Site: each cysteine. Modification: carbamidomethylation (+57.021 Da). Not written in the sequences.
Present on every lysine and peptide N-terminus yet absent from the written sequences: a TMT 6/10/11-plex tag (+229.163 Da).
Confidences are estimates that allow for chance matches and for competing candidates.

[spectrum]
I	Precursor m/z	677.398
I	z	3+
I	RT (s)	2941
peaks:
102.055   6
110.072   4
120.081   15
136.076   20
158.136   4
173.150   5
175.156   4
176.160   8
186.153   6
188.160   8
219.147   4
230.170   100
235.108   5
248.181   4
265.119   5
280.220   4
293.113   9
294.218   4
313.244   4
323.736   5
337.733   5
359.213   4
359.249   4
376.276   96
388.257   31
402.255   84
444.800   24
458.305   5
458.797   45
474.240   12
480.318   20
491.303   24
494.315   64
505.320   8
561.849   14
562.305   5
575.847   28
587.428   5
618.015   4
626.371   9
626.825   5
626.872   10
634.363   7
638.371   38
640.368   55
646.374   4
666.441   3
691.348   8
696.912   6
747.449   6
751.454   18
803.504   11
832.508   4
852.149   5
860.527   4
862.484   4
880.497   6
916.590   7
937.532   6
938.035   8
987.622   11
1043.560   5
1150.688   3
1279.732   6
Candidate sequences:
* KSELAYEIFDK (99%)
Mods: only the fixed ones | Chemical formula: C86[13C]12H155N16[15N]3O26 | Bonds covered: 10 of 10 | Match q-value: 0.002 | Taxon: Mus musculus | Neutral mass: 2029.172 Da | Peptide ends: one end was not made by the enzyme | Order not fixed by the main ion series: none
Annotated peaks: 230.17 tag ion, 376.28 y(1), 402.26 b(3)²⁺, 494.32 b(5)²⁺, 640.37 b(7)²⁺, 458.80 b(4)²⁺, 638.37 y(3), 575.85 b(6)²⁺, 491.30 y(2), 136.08 Y immonium, 751.45 y(4), 120.08 F immonium, 803.50 b(3), 987.62 b(5), 293.11 internal YE, 916.59 b(4), 1279.73 b(7), 880.50 y(5), 102.06 E immonium, 696.91 b(8)²⁺, 1043.56 y(6), 337.73 b(2)²⁺, 235.11 internal AY, 265.12 internal YE-CO, 587.43 b(1), 294.22 b(1)²⁺, 359.25 y(1)-NH3, 862.48 y(5)-H2O, 1150.69 b(6)

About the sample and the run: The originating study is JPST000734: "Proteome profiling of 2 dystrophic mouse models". organism=Mus musculus. The proteins had been digested by trypsin. Instrument: Q Exactive; fragmentation: HCD.